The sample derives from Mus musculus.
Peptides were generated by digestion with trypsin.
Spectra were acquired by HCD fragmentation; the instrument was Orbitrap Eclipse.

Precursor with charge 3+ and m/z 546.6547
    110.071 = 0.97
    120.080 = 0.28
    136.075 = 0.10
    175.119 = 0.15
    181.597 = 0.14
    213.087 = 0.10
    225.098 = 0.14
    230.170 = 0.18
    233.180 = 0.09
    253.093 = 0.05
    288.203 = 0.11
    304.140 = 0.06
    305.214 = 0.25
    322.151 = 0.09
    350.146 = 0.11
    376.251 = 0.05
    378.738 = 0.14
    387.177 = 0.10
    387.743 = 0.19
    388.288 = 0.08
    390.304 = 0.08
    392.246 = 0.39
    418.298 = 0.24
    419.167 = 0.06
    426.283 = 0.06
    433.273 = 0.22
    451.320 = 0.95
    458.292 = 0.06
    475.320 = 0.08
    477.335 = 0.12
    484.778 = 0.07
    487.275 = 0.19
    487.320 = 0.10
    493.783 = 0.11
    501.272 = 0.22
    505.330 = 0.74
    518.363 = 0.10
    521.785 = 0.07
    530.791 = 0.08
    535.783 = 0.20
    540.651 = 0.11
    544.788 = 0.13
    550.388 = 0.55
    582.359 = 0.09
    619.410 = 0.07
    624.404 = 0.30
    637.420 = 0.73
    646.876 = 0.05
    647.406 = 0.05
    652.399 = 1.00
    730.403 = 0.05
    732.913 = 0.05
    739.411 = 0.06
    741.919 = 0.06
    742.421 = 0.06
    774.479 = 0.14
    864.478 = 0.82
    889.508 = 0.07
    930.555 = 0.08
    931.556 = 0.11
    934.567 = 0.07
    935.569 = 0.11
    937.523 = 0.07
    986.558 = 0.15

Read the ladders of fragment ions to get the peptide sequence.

Precursor m/z 546.6547 at 3+ works out to 1636.942 Da neutral mass.

With water plus a proton (19.018) as the starting point, the y ladder from the C-terminus reads:
y1 451.320: +432.302 = K(+304.21)
y2 550.388: +99.068 = V
y3 637.420: +87.032 = S
y4 774.479: +137.059 = H
y5 889.508: +115.029 = D
y6 986.558: +97.050 = P
Taking the last y ion from MH+ leaves 651.39 = a gap that this step does not resolve

Here is the b series, read from the N-terminus and starting from a proton (1.007):
b1 392.246: +391.239 = S with the terminal +304.21
b2 505.330: +113.084 = L/I
b3 652.399: +147.069 = F
b5 864.478: +212.079 = a gap consistent with D + P

The matched peptide reads [TMTpro]-SLFPDHSVK[TMTpro] and has a calculated mass of 1636.943 Da. The masses do not tell L from I, so that choice is not read from the ladders.

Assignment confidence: confident
Fragment ions: 110.071 is immonium H | 120.080 is immonium F | 213.087 is int. PD | 225.098 is int. HS | 253.093 is int. DH | 305.214 is whole tag | 350.146 is int. PDH | 378.738 is y4-H2O²⁺ | 387.743 is y4²⁺ | 392.246 is b1 | 451.320 is y1 | 477.335 is a2 | 484.778 is y6-H2O²⁺ | 487.320 is b2-H2O | 493.783 is y6²⁺ | 501.272 is b6²⁺ | 505.330 is b2 | 535.783 is b7-H2O²⁺ | 540.651 is parent-H2O³⁺ | 544.788 is b7²⁺ | 550.388 is y2 | 619.410 is y3-H2O | 624.404 is a3 | 637.420 is y3 | 652.399 is b3 | 774.479 is y4 | 864.478 is b5 | 889.508 is y5 | 986.558 is y6